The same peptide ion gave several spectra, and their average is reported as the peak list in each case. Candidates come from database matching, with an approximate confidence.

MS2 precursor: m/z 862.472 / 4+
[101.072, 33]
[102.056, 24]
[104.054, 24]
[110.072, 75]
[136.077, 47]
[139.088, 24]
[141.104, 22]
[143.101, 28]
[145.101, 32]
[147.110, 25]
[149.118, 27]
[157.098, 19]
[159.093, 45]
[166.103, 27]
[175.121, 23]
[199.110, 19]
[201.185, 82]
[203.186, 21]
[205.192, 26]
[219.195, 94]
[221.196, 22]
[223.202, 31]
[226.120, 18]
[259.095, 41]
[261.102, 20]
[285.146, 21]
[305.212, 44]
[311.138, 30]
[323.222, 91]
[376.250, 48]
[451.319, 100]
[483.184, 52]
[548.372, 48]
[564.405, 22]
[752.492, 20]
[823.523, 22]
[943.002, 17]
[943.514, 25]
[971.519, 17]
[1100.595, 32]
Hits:
  (itraq8)-Q(pyro)AQGDISIPQSALIIGGGDVAMDVASTLK(itraq8), probability 60%
Fragment ions:
[101.072, 33] = imm(Q)
[102.056, 24] = none
[104.054, 24] = imm(M)
[110.072, 75] = none
[136.077, 47] = none
[139.088, 24] = none
[141.104, 22] = none
[143.101, 28] = none
[145.101, 32] = none
[147.110, 25] = none
[149.118, 27] = none
[157.098, 19] = none
[159.093, 45] = none
[166.103, 27] = none
[175.121, 23] = none
[199.110, 19] = none
[201.185, 82] = none
[203.186, 21] = none
[205.192, 26] = none
[219.195, 94] = none
[221.196, 22] = none
[223.202, 31] = none
[226.120, 18] = none
[259.095, 41] = none
[261.102, 20] = none
[285.146, 21] = none
[305.212, 44] = tag ion
[311.138, 30] = none
[323.222, 91] = none
[376.250, 48] = none
[451.319, 100] = y1
[483.184, 52] = none
[548.372, 48] = none
[564.405, 22] = y2
[752.492, 20] = y4
[823.523, 22] = y5
[943.002, 17] = none
[943.514, 25] = none
[971.519, 17] = none
[1100.595, 32] = b8

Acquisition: Taxonomy: Escherichia coli. Ion dissociation was performed by HCD.